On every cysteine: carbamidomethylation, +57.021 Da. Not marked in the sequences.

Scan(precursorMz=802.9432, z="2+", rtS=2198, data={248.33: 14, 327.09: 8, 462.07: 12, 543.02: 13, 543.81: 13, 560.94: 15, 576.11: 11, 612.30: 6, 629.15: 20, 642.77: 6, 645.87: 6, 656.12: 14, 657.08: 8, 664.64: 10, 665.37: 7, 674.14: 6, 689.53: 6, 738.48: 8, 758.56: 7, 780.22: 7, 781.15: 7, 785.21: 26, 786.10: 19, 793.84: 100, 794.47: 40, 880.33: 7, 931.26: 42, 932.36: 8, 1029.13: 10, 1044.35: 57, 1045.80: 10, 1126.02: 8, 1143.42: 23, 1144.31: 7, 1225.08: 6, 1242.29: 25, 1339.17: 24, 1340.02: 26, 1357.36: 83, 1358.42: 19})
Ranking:
  EFANVLKNLNVDTK: 0.99
Modifications: none; Bond coverage: 8 of 13; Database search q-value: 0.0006; From protein: Large ribosomal subunit protein uL4 (rplD, A0A2T5IP90); Protein positions: 138-151; Taxon: Trichococcus patagoniensis; Precursor neutral mass: 1603.872 Da; Stretches of unproven order: N4-V5, K7-L9, N10-V11, T13-K14
Fragment annotation:
- y4 or b4, 462.07
- b5-H2O, 543.02
- b5, 560.94
- y5, 576.11
- y11++, 629.15
- b6-H2O, 656.12
- y12++, 664.64
- b6, 674.14
- y13++, 738.48
- b7-NH3 or y7-H2O, 785.21
- prec-H2O++, 793.84
- y8, 931.26
- y8 isotope, 932.36
- b9, 1029.13
- y9, 1044.35
- y10 or b10, 1143.42
- b11, 1242.29
- b12, 1357.36
- b12 isotope, 1358.42

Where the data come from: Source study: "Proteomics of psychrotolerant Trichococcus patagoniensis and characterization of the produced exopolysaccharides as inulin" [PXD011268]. The origin of the sample is Trichococcus patagoniensis. Recorded for this sample: strain: DSM 18806T; material: cells; treatment: growth at 30 °C; extract: French press lysate, in-gel tryptic digest; fraction: gel slice d. Enzymatic digestion was performed using trypsin. For these measurements the instrument was LTQ Orbitrap and fragmentation was done by CID. Fragment tolerance: 0.5 m/z.